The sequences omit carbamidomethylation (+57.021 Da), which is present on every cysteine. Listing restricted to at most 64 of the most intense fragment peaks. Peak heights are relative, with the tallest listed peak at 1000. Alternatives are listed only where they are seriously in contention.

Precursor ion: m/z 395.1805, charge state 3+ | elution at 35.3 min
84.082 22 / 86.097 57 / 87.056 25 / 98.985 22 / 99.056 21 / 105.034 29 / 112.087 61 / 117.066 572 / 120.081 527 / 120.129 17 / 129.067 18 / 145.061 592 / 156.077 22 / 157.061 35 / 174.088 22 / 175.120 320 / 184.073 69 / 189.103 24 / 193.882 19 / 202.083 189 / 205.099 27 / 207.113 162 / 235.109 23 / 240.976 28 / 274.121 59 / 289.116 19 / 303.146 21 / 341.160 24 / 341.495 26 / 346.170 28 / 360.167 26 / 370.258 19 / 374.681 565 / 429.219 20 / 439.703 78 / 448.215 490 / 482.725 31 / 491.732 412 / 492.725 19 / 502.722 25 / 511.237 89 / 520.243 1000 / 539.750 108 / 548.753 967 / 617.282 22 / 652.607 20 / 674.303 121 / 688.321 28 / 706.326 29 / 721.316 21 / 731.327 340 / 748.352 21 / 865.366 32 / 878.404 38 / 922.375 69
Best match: SGGSFGGGMRDR
Est. probability: 0.99
Formula: C46H74N18O17S | Calculated mass: 1182.5200 Da | Precursor mass error: -0.3 ppm | Cleavages seen: 7 of 11
Ion assignments: {"y(10)²⁺": 520.243, "y(11)²⁺": 548.753, "b(2)": 145.061, "a(2)": 117.066, "y(7)²⁺": 374.681, "imm F": 120.081, "y(8)²⁺": 448.215, "y(9)²⁺": 491.732, "y(7)-NH3": 731.327, "y(1)": 175.120, "b(3)": 202.083, "SF-CO internal": 207.113, "y(6)-NH3": 674.303, "y(11)-H2O²⁺": 539.750, "y(10)-H2O²⁺": 511.237, "y(8)-NH3²⁺": 439.703, "b(3)-H2O": 184.073, "imm R-NH3": 112.087, "y(8)-NH3": 878.404, "y(9)-H2O²⁺": 482.725, "y(6)²⁺": 346.170, "FG internal": 205.099, "SF internal": 235.109, "y(5)-NH3": 617.282, "a(3)": 174.088, "y(7)": 748.352, "y(3)-NH3": 429.219, "b(4)": 289.116}

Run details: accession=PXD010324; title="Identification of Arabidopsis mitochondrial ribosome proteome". Sample source (organism): Arabidopsis thaliana. Mitochondrial immunoprecipitates or sucrose gradient fractions were precipitated with ammonium acetate in methanol and digested with trypsin. They were analysed by nanoLC-ESI-MS/MS on an EASY-nLC 1000 coupled to a Q Exactive Plus with a 160-min gradient. Sample conditions: material: purified mitochondria from flowers; dose: 100 mM KCl. Proteins were subjected to digestion with trypsin.